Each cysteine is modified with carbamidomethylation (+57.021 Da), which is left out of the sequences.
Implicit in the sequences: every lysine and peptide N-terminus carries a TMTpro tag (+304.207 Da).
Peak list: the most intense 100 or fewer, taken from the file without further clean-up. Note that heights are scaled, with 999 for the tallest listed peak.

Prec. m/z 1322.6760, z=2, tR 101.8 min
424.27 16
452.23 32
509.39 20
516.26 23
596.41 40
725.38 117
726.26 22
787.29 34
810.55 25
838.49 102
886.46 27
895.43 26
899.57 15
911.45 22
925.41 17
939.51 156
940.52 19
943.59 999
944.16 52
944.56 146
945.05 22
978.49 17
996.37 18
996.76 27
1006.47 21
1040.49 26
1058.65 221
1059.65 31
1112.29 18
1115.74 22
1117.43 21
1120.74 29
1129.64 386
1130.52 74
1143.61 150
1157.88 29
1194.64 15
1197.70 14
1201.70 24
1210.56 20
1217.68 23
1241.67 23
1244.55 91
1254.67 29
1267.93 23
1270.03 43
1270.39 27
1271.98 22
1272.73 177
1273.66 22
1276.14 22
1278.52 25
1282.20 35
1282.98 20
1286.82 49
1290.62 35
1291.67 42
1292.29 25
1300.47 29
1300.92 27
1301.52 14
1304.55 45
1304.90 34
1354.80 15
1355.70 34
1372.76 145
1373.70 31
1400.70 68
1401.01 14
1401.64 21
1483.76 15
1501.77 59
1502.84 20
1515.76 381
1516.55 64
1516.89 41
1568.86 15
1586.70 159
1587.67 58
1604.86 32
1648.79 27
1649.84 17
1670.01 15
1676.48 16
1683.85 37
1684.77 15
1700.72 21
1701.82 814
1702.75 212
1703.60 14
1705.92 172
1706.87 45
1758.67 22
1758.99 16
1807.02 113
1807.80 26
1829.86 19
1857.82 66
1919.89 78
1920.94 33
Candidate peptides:
- FGSELTGFEQDADGVTAVLLDR [very strong, 99%]
Modifications: only the fixed ones; Molecular formula: C110[13C]7H183N27[15N]2O40; Calculated monoisotopic mass: 2643.3353 Da; Error: +0.8 ppm; Protein match: Monooxygenase (KY5_6676, A0A291QJQ1); Residues: 134-155; Taxon: Streptomyces formicae; Neutral mass: 2643.337 Da; Order taken from the database: T16-V18, L19-R22
Peak annotations:
* 424.27 = a1
* 452.23 = b1
* 509.39 = b2
* 516.26 = y4
* 596.41 = b3
* 725.38 = b4
* 726.26 = b4 isotope
* 810.55 = a5
* 838.49 = b5
* 886.46 = y8
* 911.45 = a6
* 939.51 = b6
* 940.52 = b6 isotope
* 943.59 = y9
* 978.49 = b7-H2O
* 1040.49 = y10-H2O
* 1058.65 = y10
* 1059.65 = y10 isotope
* 1115.74 = a8
* 1129.64 = y11
* 1130.52 = y11 isotope
* 1143.61 = b8
* 1244.55 = y12 or a9
* 1254.67 = b9-H2O
* 1272.73 = b9
* 1273.66 = b9 isotope
* 1355.70 = y13-NH3
* 1372.76 = y13
* 1373.70 = y13 isotope
* 1400.70 = b10
* 1483.76 = y14-H2O
* 1501.77 = y14
* 1502.84 = y14 isotope
* 1515.76 = b11
* 1586.70 = b12
* 1587.67 = b12 isotope
* 1648.79 = y15
* 1649.84 = y15 isotope
* 1683.85 = b13-H2O
* 1701.82 = b13
* 1702.75 = b13 isotope
* 1705.92 = y16
* 1706.87 = y16 isotope
* 1807.02 = y17
* 1857.82 = b15
* 1919.89 = y18
* 1920.94 = y18 isotope

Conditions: Organism: Streptomyces formicae. Recorded for this sample: material: whole-cell biomass; medium: SFM agar; time: 5 days growth. Digestion enzyme: trypsin. How were the spectra acquired? On Orbitrap Eclipse, using CID. Low-resolution MS/MS; allow 0.5 m/z on fragment masses.